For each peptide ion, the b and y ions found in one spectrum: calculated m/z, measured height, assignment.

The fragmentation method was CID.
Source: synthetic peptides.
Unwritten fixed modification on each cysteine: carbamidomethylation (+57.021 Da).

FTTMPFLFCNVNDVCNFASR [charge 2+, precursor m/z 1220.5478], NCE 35
480.257[1] <y4>,481.212[1] <b4>,578.264[3] <b5>,591.272[1] <y10^2>,
594.299[14] <y5>,725.333[2] <b6>,754.330[33] <y6>,838.417[7] <b7>,
853.398[29] <y7>,931.919[6] <y15^2>,968.425[17] <y8>,980.446[100] <y16^2>,
985.485[5] <b8>,1082.468[48] <y9>,1096.490[13] <y18^2>,1145.516[22] <b9>,
1147.014[16] <y19^2>,1181.537[8] <y10>,1295.580[15] <y11>,1358.627[7] <b11>,
1455.610[37] <y12>,1472.670[5] <b12>,1587.697[5] <b13>,1602.679[29] <y13>,
1686.766[3] <b14>,1715.763[14] <y14>,1846.796[2] <b15>,1862.831[1] <y15>,
1959.884[18] <y16>,1960.839[25] <b16>

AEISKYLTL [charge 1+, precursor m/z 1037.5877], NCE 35
314.171[2] <b3>,346.234[1] <y3>,401.203[8] <b4>,509.297[1] <y4>,
529.298[16] <b5>,637.392[8] <y5>,692.361[56] <b6>,724.424[12] <y6>,
805.445[100] <b7>,837.508[11] <y7>,906.493[91] <b8>,966.551[1] <y8>

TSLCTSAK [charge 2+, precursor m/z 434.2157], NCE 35
147.113[4] <y1>,189.087[26] <b2>,218.150[2] <y2>,283.634[1] <y5^2>,
302.171[3] <b3>,305.182[4] <y3>,340.176[19] <y6^2>,383.692[6] <y7^2>,
406.230[21] <y4>,462.202[4] <b4>,563.249[3] <b5>,566.260[46] <y5>,
650.281[1] <b6>,679.344[100] <y6>,721.319[11] <b7>,766.376[10] <y7>

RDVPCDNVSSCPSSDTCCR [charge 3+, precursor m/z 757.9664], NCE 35
248.094[1] <y3^2>,272.135[4] <b2>,314.647[1] <b5^2>,335.150[3] <y2>,
356.131[1] <y5^2>,371.204[17] <b3>,372.161[3] <b6^2>,399.647[1] <y6^2>,
429.182[3] <b7^2>,468.257[1] <b4>,478.716[28] <b8^2>,491.689[56] <y8^2>,
495.180[6] <y3>,522.232[12] <b9^2>,565.748[7] <b10^2>,571.705[25] <y9^2>,
596.228[10] <y4>,615.221[12] <y10^2>,628.287[9] <b5>,645.764[48] <b11^2>,
658.737[13] <y11^2>,694.290[3] <b12^2>,708.271[5] <y12^2>,711.255[10] <y5>,
737.806[6] <b13^2>,743.314[4] <b6>,781.322[5] <b14^2>,798.287[13] <y6>,
838.836[7] <b15^2>,857.357[10] <b7>,885.319[8] <y7>,889.359[9] <b16^2>,
902.821[2] <y15^2>,956.425[23] <b8>,969.375[2] <b17^2>,982.372[100] <y8>,
1043.458[13] <b9>,1058.395[1] <y18^2>,1130.490[12] <b10>,1142.402[10] <y9>,
1229.434[7] <y10>,1290.520[22] <b11>,1316.466[10] <y11>,1415.535[1] <y12>,
1474.605[1] <b13>

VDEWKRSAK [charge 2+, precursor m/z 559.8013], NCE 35
215.103[18] <b2>,218.150[3] <y2>,231.145[1] <y4^2>,295.193[1] <y5^2>,
305.182[7] <y3>,344.145[9] <b3>,388.232[27] <y6^2>,407.714[2] <b6^2>,
451.230[4] <b7^2>,452.754[100] <y7^2>,461.283[20] <y4>,486.749[16] <b8^2>,
510.267[33] <y8^2>,530.225[15] <b4>,589.378[18] <y5>,658.320[3] <b5>,
775.457[28] <y6>,814.421[5] <b6>,901.453[4] <b7>,904.500[9] <y7>,
972.490[23] <b8>,1019.527[1] <y8>

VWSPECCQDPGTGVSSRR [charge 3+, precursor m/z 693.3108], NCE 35
253.146[1] <y4^2>,286.155[12] <b2>,302.680[1] <y5^2>,331.191[1] <y6^2>,
331.220[1] <y2>,373.187[5] <b3>,410.225[1] <y8^2>,418.252[1] <y3>,
458.752[22] <y9^2>,470.240[1] <b4>,505.284[1] <y4>,516.265[1] <y10^2>,
580.294[2] <y11^2>,599.282[4] <b5>,604.353[1] <y5>,660.310[7] <y12^2>,
740.325[5] <y13^2>,759.313[1] <b6>,804.846[2] <y14^2>,853.373[49] <y15^2>,
896.889[100] <y16^2>,916.496[6] <y9>,919.344[1] <b7>,952.407[1] <b17^2>,
989.928[4] <y17^2>,1031.523[1] <y10>,1159.581[1] <y11>,1162.429[2] <b9>

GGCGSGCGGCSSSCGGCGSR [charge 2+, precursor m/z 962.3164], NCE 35
319.172[14] <y3>,332.102[10] <b4>,419.134[6] <b5>,476.156[23] <b6>,
479.203[3] <y4>,536.225[40] <y5>,593.246[90] <y6>,636.186[6] <b7>,
750.229[22] <b9>,753.253[86] <y15^2>,753.277[86] <y7>,796.769[37] <y16^2>,
825.280[21] <y17^2>,840.309[72] <y8>,905.295[27] <y18^2>,910.260[69] <b10>,
927.341[74] <y9>,997.292[12] <b11>,1014.373[65] <y10>,1084.324[16] <b12>,
1171.356[43] <b13>,1174.403[23] <y11>,1231.425[25] <y12>,1288.446[62] <y13>,
1331.387[9] <b14>,1445.430[100] <b16>,1448.477[15] <y14>,1505.498[31] <y15>